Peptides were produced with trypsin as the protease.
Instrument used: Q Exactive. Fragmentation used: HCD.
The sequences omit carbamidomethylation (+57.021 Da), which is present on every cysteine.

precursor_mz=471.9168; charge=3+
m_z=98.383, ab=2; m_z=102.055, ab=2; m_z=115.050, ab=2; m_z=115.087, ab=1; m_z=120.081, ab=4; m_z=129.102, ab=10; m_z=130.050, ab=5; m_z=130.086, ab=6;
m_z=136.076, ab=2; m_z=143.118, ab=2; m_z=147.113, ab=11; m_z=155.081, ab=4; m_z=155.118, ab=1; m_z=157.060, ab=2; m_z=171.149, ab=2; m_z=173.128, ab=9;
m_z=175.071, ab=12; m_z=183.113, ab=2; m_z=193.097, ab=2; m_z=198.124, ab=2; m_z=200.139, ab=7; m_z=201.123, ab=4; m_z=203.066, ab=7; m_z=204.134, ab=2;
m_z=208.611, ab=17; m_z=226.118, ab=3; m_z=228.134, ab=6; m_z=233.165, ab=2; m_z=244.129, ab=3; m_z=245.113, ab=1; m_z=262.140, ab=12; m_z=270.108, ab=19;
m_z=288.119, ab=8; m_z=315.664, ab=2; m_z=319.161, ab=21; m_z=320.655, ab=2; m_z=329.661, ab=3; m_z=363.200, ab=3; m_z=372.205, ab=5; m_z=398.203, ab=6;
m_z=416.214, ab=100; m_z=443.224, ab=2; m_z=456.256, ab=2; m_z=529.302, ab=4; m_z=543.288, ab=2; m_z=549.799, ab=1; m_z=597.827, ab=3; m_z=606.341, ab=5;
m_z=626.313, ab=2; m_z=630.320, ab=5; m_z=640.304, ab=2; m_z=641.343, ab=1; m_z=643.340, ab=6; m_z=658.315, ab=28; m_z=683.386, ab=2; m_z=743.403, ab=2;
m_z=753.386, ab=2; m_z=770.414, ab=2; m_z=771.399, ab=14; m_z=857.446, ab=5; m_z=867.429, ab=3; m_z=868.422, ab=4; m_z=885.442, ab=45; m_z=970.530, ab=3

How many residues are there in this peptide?
13 residues.

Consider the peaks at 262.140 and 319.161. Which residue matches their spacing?
For a gap of 57.021, the match is glycine (G), with residue mass 57.021.

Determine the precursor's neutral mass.
M = (m/z − 1.00728) × 3 = 1412.729 Da.

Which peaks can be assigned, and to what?
147.113 (y1 +K), 262.140 (y2 +D), 319.161 (y3 +G), 416.214 (y4 +P), 208.611 (y4(2+)), 529.302 (y5 +I), 643.340 (y6 +N), 549.799 (y10(2+)), 606.341 (y11(2+) +L), 203.066 (b2 +DS), 658.315 (b6), 329.661 (b6(2+)), 771.399 (b7 +I), 885.442 (b8 +N), 443.224 (b8(2+)), 129.102 (y1-H2O), 130.086 (y1-NH3), 244.129 (y2-H2O), 245.113 (y2-NH3), 398.203 (y4-H2O), 626.313 (y6-NH3), 597.827 (y11-NH3(2+)), 641.343 (y12-NH3(2+)), 640.304 (b6-H2O), 320.655 (b6-H2O(2+)), 753.386 (b7-H2O), 867.429 (b8-H2O), 868.422 (b8-NH3), 175.071 (a2), 630.320 (a6), 743.403 (a7), 857.446 (a8), 155.081 (int. PG), 173.128 (int. SL-CO), 183.113 (int. SL-H2O), 200.139 (int. IN-CO), 201.123 (int. SL), 228.134 (int. IN), 270.108 (int. PGD), 456.256 (int. LRGE), 102.055 (Imm-E)

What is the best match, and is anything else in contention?
#1 DSLRGEINIPGDK 0.99

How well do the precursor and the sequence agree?
m/z calculated: 471.9159. Resulting error: +1.8 ppm.

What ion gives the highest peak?
It is y4 at m/z 416.214: the last 4 residues (PGDK), charge 1+.

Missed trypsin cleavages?
1 skipped, after R4.

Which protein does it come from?
3-phosphoshikimate 1-carboxyvinyltransferase (aroA, A3DGD9, Acetivibrio thermocellus), residues 7 to 19.